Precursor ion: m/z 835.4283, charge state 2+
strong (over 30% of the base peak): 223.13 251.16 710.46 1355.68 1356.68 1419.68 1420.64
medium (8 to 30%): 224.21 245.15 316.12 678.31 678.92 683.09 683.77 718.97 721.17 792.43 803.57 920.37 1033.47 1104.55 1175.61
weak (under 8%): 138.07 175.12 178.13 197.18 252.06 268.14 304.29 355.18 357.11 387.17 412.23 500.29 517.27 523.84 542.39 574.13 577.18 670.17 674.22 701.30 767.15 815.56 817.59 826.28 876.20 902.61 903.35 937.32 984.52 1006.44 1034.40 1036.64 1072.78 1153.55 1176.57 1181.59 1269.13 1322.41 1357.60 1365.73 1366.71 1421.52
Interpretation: HIPM[+15.9949]AALQAGFNVER (0.99)
Mass error: +0.9 ppm | Bonds covered: 12 of 14 | Protein match: Vitellogenin 2 (vtg2, Q1MTC4) | Observed mass: 1668.842 Da
Peak identities: {"y1": 175.12, "y2": 304.29, "y4": 517.27, "y6": 721.17, "y7": 792.43, "y8": 920.37, "y9": 1033.47, "y10": 1104.55, "y11": 1175.61, "y13": 1419.68, "y13(2+)": 710.46, "y14(2+)": 767.15, "b2": 251.16, "b10": 1006.44, "b11": 1153.55, "b13": 1366.71, "b13(2+)": 683.77, "y4-NH3": 500.29, "y8-NH3": 903.35, "a2": 223.13, "y9 isotope": 1034.40, "y11 isotope": 1176.57, "y13 isotope": 1420.64}

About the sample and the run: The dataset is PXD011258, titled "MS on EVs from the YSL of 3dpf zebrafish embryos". The sample material stems from Danio rerio. Sample conditions: material: extracellular vesicles. Proteins were proteolysed with trypsin. Note that the data were acquired on LTQ Orbitrap with HCD fragmentation. Fragment tolerance: 0.5 m/z.